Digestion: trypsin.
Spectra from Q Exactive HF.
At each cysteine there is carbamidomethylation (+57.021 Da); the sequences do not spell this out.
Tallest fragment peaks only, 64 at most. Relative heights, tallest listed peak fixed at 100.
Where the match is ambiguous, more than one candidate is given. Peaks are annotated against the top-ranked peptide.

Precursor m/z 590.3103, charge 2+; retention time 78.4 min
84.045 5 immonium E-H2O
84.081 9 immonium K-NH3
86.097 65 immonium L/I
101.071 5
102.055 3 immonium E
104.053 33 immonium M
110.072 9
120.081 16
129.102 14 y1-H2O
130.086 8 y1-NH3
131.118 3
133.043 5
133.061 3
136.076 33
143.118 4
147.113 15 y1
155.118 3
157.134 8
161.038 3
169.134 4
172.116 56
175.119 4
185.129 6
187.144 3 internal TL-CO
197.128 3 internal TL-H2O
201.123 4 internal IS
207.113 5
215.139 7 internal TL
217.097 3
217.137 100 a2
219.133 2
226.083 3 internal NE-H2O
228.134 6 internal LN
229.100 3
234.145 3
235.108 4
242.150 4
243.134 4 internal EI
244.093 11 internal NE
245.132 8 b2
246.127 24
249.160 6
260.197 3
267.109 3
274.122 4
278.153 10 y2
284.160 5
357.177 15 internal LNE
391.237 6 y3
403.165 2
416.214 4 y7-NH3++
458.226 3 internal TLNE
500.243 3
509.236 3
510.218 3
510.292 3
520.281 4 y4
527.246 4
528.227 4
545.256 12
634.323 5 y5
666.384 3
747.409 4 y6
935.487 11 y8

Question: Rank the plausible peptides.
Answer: MISTLNEIMK
Match confidence: near certain, 99%

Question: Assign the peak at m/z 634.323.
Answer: For m/z 634.323, the assignment is y5: the last 5 residues (NEIMK), charge 1+.

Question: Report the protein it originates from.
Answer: Bifunctional oligoribonuclease and PAP phosphatase nrnA (nrnA, A0A380EJY5), residues 1 to 10; the same sequence is also encoded elsewhere (other genes: 5).